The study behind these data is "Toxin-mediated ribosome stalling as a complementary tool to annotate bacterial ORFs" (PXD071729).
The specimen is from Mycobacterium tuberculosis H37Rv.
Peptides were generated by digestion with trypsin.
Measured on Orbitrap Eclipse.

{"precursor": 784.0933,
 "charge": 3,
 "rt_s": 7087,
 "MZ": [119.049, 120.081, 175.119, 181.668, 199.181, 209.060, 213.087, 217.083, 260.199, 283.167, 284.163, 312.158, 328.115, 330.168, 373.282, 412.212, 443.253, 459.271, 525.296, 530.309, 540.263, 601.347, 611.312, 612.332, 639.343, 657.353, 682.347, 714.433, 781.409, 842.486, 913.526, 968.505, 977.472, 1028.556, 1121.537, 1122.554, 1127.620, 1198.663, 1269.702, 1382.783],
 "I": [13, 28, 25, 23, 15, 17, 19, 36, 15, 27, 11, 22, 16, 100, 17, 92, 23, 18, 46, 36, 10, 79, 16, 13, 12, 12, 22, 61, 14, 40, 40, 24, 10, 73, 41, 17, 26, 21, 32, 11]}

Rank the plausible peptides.
#1 TDLIVDPDVLAAVDAQLAANVAR | 0.99

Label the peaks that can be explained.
[(175.119, "y1"), (213.087, "internal DP"), (217.083, "b2"), (312.158, "b3-18"), (328.115, "internal DPD"), (330.168, "b3"), (443.253, "b4"), (459.271, "y4"), (530.309, "y5"), (601.347, "y6"), (639.343, "b6-18"), (657.353, "b6"), (714.433, "y7"), (842.486, "y8"), (913.526, "y9"), (968.505, "b9"), (1028.556, "y10"), (1127.620, "y11"), (1198.663, "y12"), (1269.702, "y13"), (1382.783, "y14")]

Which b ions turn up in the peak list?
b2, b3, b4, b6 and b9.

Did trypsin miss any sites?
Zero.

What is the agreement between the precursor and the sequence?
The calculated value is m/z 784.0919, and the resulting error is +1.7 ppm.